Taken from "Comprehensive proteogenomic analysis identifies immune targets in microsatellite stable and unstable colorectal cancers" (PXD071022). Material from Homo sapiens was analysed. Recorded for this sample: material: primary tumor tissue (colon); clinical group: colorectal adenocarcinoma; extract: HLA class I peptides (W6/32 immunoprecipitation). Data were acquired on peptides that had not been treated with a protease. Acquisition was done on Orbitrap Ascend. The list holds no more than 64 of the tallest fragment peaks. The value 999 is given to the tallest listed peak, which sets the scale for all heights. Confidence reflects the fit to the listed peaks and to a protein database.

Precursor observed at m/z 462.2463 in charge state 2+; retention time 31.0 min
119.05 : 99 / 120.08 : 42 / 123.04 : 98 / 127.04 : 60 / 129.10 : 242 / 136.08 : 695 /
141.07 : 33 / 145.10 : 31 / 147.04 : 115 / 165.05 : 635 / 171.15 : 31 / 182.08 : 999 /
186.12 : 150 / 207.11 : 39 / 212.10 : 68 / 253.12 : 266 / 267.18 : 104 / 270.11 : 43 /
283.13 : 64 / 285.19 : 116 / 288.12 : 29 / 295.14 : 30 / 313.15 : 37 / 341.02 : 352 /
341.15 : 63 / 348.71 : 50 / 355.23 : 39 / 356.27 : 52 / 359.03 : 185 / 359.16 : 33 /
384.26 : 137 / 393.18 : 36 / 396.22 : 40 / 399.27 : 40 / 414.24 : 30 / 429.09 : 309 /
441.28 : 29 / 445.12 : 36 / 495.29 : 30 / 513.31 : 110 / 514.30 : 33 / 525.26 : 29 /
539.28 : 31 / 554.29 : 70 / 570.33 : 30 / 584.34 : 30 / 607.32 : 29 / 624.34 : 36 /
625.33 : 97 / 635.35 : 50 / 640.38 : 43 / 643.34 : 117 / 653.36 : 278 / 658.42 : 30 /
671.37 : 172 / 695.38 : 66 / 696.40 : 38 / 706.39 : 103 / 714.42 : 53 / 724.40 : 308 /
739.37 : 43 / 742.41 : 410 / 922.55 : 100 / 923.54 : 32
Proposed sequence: GKVVEGTAY, probability 0.99
Formula: C41H66N10O14
Theoretical neutral mass: 922.4760 Da
Precursor error: +2.2 ppm
Cleavages seen: 7 of 8
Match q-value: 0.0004
Protein: Platelet-derived growth factor receptor alpha (PDGFRA, P16234)
Observed mass: 922.478 Da
Order not shown by the fragments: G1-K2
Annotation:
mz,ion
136.08,imm(Y)
182.08,y(1)
186.12,b(2)
253.12,y(2)
267.18,b(3)-H2O
270.11,EGT-H2O internal
285.19,b(3)
288.12,EGT internal
356.27,a(4)
359.16,EGTA internal
384.26,b(4)
393.18,y(4)-H2O
513.31,b(5)
570.33,b(6)
653.36,b(7)-H2O
671.37,b(7)
714.42,a(8)
724.40,b(8)-H2O
742.41,b(8)